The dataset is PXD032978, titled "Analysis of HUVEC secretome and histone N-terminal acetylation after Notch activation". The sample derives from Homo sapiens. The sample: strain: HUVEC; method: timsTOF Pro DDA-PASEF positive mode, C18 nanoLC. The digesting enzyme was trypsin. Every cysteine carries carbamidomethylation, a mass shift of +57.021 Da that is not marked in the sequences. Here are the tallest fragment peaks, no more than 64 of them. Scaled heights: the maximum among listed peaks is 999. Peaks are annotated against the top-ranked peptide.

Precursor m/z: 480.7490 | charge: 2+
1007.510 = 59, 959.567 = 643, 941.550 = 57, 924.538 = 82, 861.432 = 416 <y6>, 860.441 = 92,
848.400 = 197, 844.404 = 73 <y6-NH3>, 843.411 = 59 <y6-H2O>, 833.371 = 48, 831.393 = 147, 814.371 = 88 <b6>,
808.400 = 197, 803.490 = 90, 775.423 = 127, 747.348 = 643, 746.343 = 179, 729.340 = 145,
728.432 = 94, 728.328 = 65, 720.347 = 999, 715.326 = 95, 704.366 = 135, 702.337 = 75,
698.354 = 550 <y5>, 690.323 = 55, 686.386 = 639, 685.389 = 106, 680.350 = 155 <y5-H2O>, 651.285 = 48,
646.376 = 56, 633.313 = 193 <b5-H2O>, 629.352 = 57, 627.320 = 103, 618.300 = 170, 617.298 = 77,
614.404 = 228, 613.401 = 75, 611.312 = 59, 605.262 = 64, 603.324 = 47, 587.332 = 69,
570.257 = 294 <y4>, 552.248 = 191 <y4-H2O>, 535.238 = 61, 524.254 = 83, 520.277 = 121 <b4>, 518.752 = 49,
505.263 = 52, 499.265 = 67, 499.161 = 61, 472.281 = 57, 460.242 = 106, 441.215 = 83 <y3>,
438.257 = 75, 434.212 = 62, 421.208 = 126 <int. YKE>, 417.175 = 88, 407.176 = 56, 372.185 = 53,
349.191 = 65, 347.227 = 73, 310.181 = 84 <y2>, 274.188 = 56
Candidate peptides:
#1 VYKEMYK, probability 99%
Modified residues: none
Elemental formula: C45H69N9O12S
Calculated monoisotopic mass: 959.4786 Da
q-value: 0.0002
Observed mass: 959.483 Da